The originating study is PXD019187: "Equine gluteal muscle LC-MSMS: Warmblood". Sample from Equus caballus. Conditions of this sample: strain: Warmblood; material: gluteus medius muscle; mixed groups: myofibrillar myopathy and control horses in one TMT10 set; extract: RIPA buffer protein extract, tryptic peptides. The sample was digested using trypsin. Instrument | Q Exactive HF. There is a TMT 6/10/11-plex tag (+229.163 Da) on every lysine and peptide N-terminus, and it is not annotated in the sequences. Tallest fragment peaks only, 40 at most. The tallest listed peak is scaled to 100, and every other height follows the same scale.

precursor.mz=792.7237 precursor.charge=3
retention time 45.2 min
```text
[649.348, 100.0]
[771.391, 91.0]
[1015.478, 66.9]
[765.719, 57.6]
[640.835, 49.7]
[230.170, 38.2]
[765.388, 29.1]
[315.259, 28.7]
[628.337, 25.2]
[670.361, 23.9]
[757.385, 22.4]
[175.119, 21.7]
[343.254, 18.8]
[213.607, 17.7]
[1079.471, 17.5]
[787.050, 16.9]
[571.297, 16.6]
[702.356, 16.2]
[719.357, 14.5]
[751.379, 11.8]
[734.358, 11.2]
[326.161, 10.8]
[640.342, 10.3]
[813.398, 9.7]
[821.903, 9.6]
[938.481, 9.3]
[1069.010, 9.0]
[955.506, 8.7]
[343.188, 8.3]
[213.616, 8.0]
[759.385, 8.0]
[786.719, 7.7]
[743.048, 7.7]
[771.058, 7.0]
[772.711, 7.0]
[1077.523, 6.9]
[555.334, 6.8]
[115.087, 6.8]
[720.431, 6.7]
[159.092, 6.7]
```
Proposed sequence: LM[Oxidation]EDTEDWRPRPGTGQSR (prob. 0.90)
PTMs: oxidation on M2; Chemical formula: C96[13C]4H159N30[15N]O34S; Monoisotopic mass: 2375.1491 Da; Intensity explained: 68%; Bonds covered: 6 of 17; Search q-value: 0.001; Taxon: Equus caballus; Neutral mass: 2375.149 Da; Residues whose order the peaks leave open: M2-D4, T5-D7, W8-R9, P10-R11, P12-S17
Peak identities: imm(W) (159.092), y1 (175.119), tag ion (230.170), a1 (315.259), internal WR (343.188), b1 (343.254), b3-CH4SO (555.334), y11-H2O++ (640.342), y11-NH3++ (640.835), y11++ (649.348), b4-CH4SO (670.361), y7 (702.356), b4 (734.358), precursor-CH4SO+++ (771.391), precursor-H2O+++ (786.719), precursor-NH3+++ (787.050), y14-NH3++ (813.398), y14++ (821.903), y9-NH3 (938.481), y9 (955.506), b7-CH4SO (1015.478), b7 (1079.471)